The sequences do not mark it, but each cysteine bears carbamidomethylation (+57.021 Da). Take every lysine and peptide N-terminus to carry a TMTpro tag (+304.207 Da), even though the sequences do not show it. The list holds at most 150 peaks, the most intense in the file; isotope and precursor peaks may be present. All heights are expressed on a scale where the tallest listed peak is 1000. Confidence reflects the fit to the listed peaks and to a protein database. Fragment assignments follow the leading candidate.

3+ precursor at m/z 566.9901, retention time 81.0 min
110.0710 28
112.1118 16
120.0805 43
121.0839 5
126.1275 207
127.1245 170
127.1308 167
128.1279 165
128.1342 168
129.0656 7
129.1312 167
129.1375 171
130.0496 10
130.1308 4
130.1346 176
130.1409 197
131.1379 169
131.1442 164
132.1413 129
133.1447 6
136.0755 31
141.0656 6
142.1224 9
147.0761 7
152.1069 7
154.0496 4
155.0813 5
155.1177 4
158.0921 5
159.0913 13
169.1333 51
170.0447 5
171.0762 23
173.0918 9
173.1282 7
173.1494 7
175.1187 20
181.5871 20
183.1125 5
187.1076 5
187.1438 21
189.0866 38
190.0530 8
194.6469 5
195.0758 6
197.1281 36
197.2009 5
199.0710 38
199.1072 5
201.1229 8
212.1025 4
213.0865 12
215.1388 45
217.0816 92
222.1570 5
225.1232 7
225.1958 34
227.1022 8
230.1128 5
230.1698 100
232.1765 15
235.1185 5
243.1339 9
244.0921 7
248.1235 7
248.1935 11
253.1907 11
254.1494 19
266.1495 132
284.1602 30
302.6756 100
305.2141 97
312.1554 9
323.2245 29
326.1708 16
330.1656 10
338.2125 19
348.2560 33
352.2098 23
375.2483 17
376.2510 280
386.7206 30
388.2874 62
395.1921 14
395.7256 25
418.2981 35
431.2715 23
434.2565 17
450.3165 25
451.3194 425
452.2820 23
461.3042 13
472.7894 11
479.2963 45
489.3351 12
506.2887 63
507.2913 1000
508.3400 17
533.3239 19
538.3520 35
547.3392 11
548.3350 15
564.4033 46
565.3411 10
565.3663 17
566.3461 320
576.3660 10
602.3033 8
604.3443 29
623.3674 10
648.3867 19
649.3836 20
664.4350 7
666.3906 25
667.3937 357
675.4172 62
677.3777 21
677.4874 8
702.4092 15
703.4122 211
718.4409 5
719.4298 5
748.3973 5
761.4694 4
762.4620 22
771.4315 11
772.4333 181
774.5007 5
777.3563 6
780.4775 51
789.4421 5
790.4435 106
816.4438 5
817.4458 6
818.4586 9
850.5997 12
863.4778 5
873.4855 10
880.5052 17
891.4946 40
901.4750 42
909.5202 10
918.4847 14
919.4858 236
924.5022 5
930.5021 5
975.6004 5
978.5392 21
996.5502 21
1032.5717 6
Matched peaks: 451.3194 y1 +K, 667.3937 y3 +TD, 780.4775 y4 +L, 909.5202 y5 +E, 996.5502 y6 +S, 376.2510 b1 +A, 507.2913 b2 +M, 604.3443 b3 +P, 703.4122 b4 +V, 790.4435 b5 +S, 919.4858 b6 +E, 1032.5717 b7 +L, 548.3350 y2-18, 649.3836 y3-18, 762.4620 y4-18, 978.5392 y6-18, 772.4333 b5-18, 901.4750 b6-18, 348.2560 a1, 479.2963 a2, 675.4172 a4, 891.4946 a6, 169.1333 int(PV-28), 187.1076 int(VS), 187.1438 int(LT-28), 189.0866 int(SE-28), 197.1281 int(PV), 199.0710 int(SE-18), 215.1388 int(LT), 217.0816 int(SE), 225.1232 int(EL-18), 243.1339 int(EL), 266.1495 int(PVS-18), 284.1602 int(PVS), 312.1554 int(SEL-18), 330.1656 int(SEL), 305.2141 cleaved tag, 126.1275 tag reporter, 127.1245 tag reporter, 127.1308 tag reporter, 128.1279 tag reporter, 128.1342 tag reporter, 129.1312 tag reporter, 129.1375 tag reporter, 130.1308 tag reporter, 130.1346 tag reporter, 130.1409 tag reporter, 131.1379 tag reporter, 131.1442 tag reporter, 132.1413 tag reporter, 133.1447 tag reporter
Ranked matches: {"AMPVSELTDK": "99%"}
Formula: C62[13C]14H129N13[15N]4O23S | Theoretical neutral mass: 1697.9519 Da | Backbone bonds with an ion: 8 of 9 | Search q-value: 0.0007 | Source protein: ADP-ribosylation factor 5 (Arf5, P84084) | Location: 133-142 | Organism: Mus musculus | Residues whose order the peaks leave open: T8-D9

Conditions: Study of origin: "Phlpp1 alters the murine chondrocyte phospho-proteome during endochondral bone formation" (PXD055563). The sample derives from Mus musculus. The sample: material: chondrocytes; extract: total protein (unenriched); fraction: 04. Digestion of the proteins employed trypsin. Instrument: Orbitrap Fusion Lumos.